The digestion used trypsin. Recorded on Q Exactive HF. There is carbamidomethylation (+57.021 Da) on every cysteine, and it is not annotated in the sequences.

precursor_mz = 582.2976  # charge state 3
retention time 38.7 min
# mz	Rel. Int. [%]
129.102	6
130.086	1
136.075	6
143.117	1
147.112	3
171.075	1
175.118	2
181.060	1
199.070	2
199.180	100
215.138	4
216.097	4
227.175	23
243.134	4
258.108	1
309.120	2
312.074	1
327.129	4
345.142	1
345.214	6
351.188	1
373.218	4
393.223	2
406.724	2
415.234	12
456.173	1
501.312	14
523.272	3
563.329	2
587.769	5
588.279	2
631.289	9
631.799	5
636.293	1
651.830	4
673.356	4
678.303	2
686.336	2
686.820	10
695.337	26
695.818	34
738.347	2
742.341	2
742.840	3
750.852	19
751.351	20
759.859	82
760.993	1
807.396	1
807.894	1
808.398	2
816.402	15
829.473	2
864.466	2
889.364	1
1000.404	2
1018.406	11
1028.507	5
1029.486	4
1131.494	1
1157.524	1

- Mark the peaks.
  199.180 = a2+, 759.859 = y13++, 695.337 = y12++, 227.175 = b2+, 751.351 = y13-NH3++, 750.852 = y13-H2O++, 816.402 = y14++, 501.312 = y4+, 415.234 = y7++, 686.820 = y12-NH3++, 345.214 = y3+, 129.102 = y1-H2O+, 1028.507 = y9-NH3+, 327.129 = internal-ESQ-H2O, 673.356 = y6+, 243.134 = internal-IE, 215.138 = internal-IE-CO, 216.097 = internal-SQ, 523.272 = y9++, 147.112 = y1+, 406.724 = y7-NH3++, 808.398 = y14-NH3++ isotope, 686.336 = y12-H2O++, 807.894 = y14-NH3++, 807.396 = y14-H2O++, 258.108 = internal-QE, 130.086 = y1-NH3+, 345.142 = internal-ESQ

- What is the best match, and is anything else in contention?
  LIESQETDRGDRPTK
Conf.: 0.99
Could also be: none

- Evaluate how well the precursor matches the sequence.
  With a calculated m/z of 582.2990, the error comes to -2.4 ppm.

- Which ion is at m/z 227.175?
  m/z 227.175 corresponds to b2+, i.e. the first 2 residues (LI), charge 1+.